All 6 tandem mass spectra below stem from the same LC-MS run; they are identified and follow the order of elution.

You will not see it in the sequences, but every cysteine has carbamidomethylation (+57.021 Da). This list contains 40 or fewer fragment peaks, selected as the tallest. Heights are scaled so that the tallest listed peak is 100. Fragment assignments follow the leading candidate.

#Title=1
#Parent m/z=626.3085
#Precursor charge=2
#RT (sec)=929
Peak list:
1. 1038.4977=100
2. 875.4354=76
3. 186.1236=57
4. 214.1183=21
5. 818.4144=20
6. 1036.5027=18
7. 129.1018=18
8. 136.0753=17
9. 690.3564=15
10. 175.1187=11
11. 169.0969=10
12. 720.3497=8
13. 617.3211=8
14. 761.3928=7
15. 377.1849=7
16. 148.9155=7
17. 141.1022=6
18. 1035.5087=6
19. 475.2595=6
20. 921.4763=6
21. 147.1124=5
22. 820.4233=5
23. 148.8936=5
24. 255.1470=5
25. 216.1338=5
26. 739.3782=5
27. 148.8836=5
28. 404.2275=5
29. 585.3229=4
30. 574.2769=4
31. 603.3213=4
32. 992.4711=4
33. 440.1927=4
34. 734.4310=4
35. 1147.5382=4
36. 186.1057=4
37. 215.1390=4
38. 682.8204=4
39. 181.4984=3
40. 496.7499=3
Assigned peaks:
175.1187,y_1+
404.2275,y_3+
475.2595,y_4+
603.3213,y_5+
690.3564,y_6+
761.3928,y_7+
818.4144,y_8+
875.4354,y_9+
1038.4977,y_10+
214.1183,b_2+
377.1849,b_3+
186.1236,a_2+
136.0753,immonium Y
ID: NVYGGASQATQR (confidence 0.99)
Modifications: none; Calculated monoisotopic mass: 1250.6004 Da; Order not fixed by the main ion series: N1-V2, T10-Q11

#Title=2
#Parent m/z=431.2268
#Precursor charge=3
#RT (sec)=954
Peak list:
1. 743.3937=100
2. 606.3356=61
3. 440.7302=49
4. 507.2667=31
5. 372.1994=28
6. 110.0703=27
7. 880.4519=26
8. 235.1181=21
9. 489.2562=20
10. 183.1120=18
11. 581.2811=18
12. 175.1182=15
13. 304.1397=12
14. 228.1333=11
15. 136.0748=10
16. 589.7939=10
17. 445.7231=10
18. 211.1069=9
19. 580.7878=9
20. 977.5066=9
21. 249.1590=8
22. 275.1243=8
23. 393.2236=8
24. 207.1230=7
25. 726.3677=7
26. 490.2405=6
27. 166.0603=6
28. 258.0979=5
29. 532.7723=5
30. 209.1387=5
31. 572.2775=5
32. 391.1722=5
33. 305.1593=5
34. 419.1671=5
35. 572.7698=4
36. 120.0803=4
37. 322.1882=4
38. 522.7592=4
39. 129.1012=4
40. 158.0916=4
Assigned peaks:
175.1182,y_1+
322.1882,y_2+
393.2236,y_3+
507.2667,y_4+
606.3356,y_5+
743.3937,y_6+
372.1994,y_6++
880.4519,y_7+
440.7302,y_7++
977.5066,y_8+
489.2562,y_8++
532.7723,y_9++
589.7939,y_10++
228.1333,b_2+
158.0916,y_1-NH3+
305.1593,y_2-NH3+
490.2405,y_4-NH3+
726.3677,y_6-NH3+
580.7878,y_10-H2O++
581.2811,y_10-NH3++
211.1069,b_2-NH3+
207.1230,internal-PH-CO
235.1181,internal-PH
275.1243,internal-HH
110.0703,immonium H
120.0803,immonium F
ID: LNSPHHVNAFR (confidence 0.99)
Modifications: none; Calculated monoisotopic mass: 1290.6582 Da; Order not fixed by the main ion series: none

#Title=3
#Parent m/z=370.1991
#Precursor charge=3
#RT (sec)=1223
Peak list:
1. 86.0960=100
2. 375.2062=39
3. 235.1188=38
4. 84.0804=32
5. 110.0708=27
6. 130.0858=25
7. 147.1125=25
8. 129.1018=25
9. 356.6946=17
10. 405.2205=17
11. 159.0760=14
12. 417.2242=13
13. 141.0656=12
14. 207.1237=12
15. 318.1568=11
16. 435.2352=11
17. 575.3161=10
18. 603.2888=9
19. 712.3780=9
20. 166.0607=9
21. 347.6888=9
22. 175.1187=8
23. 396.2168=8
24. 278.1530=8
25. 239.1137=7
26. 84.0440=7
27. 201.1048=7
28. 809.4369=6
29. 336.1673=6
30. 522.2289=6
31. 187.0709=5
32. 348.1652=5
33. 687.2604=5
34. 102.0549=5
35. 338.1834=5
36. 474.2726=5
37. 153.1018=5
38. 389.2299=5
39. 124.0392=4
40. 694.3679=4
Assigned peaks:
147.1125,y_1+
278.1530,y_2+
375.2062,y_3+
474.2726,y_4+
575.3161,y_5+
712.3780,y_6+
356.6946,y_6++
809.4369,y_7+
405.2205,y_7++
318.1568,b_6++
129.1018,y_1-H2O+
130.0858,y_1-NH3+
694.3679,y_6-H2O+
347.6888,y_6-H2O++
396.2168,y_7-H2O++
153.1018,b_2-H2O+
159.0760,internal-GE-CO
187.0709,internal-GE
207.1237,internal-PH-CO
235.1188,internal-PH
239.1137,internal-HT
336.1673,internal-PHT
338.1834,internal-HTV
435.2352,internal-PHTV
84.0440,immonium E-H2O
84.0804,immonium K-NH3
86.0960,immonium L/I
102.0549,immonium E
110.0708,immonium H
ID: IGEPHTVPMK (confidence 0.99)
Modifications: none; Calculated monoisotopic mass: 1107.5747 Da; Order not fixed by the main ion series: I1-E3

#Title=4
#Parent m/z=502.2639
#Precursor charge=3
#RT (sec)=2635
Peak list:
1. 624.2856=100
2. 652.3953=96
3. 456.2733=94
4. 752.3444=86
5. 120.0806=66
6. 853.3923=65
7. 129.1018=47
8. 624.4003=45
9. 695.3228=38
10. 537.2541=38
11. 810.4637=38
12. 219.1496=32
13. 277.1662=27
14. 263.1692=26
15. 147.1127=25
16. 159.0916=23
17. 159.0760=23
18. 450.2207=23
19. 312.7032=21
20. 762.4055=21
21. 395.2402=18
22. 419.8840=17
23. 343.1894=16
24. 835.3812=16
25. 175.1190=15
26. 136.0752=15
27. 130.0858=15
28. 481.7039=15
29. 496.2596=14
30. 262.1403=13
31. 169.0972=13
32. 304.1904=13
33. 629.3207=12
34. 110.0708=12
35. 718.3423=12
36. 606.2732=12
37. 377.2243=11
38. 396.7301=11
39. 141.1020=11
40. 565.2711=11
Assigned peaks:
147.1127,y_1+
262.1403,y_2+
450.2207,y_4+
537.2541,y_5+
624.2856,y_6+
695.3228,y_7+
752.3444,y_8+
853.3923,y_9+
343.1894,b_2+
456.2733,b_3+
277.1662,b_4++
652.3953,b_5+
377.2243,b_6++
810.4637,b_7+
129.1018,y_1-H2O+
130.0858,y_1-NH3+
606.2732,y_6-H2O+
835.3812,y_9-H2O+
396.7301,b_7-H2O++
624.4003,a_5+
496.2596,precursor-H2O+++
159.0760,internal-TG
159.0916,immonium W
ID: WRIPVTGASSSTDK (confidence 0.99)
Modifications: none; Calculated monoisotopic mass: 1503.7682 Da; Order not fixed by the main ion series: W1-R2, S11-T12

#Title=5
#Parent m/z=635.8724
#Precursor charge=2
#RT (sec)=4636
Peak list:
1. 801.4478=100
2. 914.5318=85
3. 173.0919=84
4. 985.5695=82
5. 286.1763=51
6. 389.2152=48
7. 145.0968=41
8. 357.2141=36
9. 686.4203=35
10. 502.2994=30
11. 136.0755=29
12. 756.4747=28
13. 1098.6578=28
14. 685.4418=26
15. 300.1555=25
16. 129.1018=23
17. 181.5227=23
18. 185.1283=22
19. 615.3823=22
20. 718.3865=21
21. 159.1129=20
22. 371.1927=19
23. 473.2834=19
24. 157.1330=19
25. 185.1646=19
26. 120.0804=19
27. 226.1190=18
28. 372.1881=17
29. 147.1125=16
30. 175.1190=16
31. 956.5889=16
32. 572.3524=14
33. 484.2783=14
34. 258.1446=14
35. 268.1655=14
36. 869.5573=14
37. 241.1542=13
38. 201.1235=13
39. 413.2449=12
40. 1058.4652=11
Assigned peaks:
147.1125,y_1+
686.4203,y_6+
801.4478,y_7+
914.5318,y_8+
357.2141,b_3+
129.1018,y_1-H2O+
258.1446,y_2-NH3+
226.1190,b_2-H2O+
ID: KDILDLGQLQK (confidence 0.90)
Modifications: none; Calculated monoisotopic mass: 1269.7293 Da; Order not fixed by the main ion series: K1-I3, L6-Q10

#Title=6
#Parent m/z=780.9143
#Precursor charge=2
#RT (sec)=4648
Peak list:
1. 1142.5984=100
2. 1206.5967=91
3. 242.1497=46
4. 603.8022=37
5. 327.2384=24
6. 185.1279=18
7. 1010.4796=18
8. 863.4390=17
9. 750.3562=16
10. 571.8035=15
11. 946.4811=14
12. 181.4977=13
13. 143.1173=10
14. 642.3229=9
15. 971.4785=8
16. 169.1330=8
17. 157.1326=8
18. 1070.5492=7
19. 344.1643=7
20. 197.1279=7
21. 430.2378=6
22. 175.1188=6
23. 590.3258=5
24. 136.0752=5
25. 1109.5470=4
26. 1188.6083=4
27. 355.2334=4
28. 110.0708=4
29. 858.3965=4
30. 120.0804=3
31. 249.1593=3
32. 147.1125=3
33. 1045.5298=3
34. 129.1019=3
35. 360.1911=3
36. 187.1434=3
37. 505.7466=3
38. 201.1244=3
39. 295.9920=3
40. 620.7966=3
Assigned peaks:
175.1188,y_1+
590.3258,y_6+
750.3562,y_7+
863.4390,y_8+
1010.4796,y_9+
505.7466,y_9++
1109.5470,y_10+
1206.5967,y_11+
603.8022,y_11++
185.1279,b_2+
242.1497,b_3+
355.2334,b_4+
946.4811,y_9-CH4SO+
1142.5984,y_11-CH4SO+
571.8035,y_11-CH4SO++
157.1326,a_2+
327.2384,a_4+
169.1330,internal-PV-CO
197.1279,internal-PV
344.1643,internal-PVM(+15.99)
ID: ALGIPVM(+15.99)LCSTAGVR (confidence 0.99)
Modifications: oxidation on M7; Calculated monoisotopic mass: 1559.8164 Da; Order not fixed by the main ion series: A1-L2, S10-V14

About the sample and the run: Sample organism: Toxoplasma gondii ME49. The sample: strain: ME49; extract: in-gel tryptic digest. Protease: trypsin. Note that the instrument was Orbitrap Eclipse.